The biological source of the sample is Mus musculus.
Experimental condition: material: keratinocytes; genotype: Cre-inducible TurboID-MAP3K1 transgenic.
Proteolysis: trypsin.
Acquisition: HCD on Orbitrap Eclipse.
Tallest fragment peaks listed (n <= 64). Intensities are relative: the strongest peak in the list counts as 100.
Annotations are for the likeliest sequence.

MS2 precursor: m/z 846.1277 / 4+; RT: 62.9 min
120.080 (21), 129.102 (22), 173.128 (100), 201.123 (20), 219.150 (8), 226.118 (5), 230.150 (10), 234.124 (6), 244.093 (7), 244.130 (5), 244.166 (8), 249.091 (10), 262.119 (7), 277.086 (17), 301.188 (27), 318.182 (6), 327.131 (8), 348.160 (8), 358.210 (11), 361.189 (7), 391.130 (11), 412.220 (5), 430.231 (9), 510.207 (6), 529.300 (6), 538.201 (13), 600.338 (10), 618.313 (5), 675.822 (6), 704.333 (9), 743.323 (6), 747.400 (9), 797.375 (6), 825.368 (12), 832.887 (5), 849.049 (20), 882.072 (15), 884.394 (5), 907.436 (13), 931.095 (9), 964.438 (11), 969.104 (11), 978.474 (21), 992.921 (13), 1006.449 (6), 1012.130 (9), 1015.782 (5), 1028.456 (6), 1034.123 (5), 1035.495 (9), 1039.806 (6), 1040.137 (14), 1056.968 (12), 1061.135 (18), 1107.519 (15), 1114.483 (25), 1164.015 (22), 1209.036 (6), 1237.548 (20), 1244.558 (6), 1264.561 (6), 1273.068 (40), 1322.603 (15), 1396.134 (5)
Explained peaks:
  244.166 y(2)
  301.188 y(3)
  430.231 y(4)
  529.300 y(5)
  600.338 y(6)
  747.400 y(7)
  907.436 y(8)
  978.474 y(9)
  1107.519 y(10)
  618.313 y(11)(2+)
  675.822 y(12)(2+)
  797.375 y(14)(2+)
  832.887 y(15)(2+)
  992.921 y(17)(2+)
  1056.968 y(18)(2+)
  1114.483 y(19)(2+)
  743.323 y(19)(3+)
  1164.015 y(20)(2+)
  1237.548 y(21)(2+)
  825.368 y(21)(3+)
  1273.068 y(22)(2+)
  849.049 y(22)(3+)
  1322.603 y(23)(2+)
  882.072 y(23)(3+)
  1396.134 y(24)(2+)
  931.095 y(24)(3+)
  969.104 y(25)(3+)
  1012.130 y(26)(3+)
  1061.135 y(27)(3+)
  201.123 b(2)
  348.160 b(3)
  129.102 y(1)-H2O
  412.220 y(4)-H2O
  1264.561 y(22)-NH3(2+)
  173.128 a(2)
  234.124 int(NF-CO)
  244.093 int(EN)
  244.130 int(DK)
  249.091 int(M[+15.9949]E-CO)
  262.119 int(NF)
  277.086 int(M[+15.9949]E)
  318.182 int(FVA)
  361.189 int(NFV)
  391.130 int(M[+15.9949]EN)
  538.201 int(M[+15.9949]ENF)
  120.080 imm F
Candidate: TVM[+15.9949]ENFVAFVDKC[+57.0215]C[+57.0215]AAD[+57.0215]DKEAC[+57.0215]FAVEGPK, very low; alternatively TVM[+15.9949]ENFVAFVDKC[+57.0215]C[+57.0215]AADD[+57.0215]KEAC[+57.0215]FAVEGPK, very low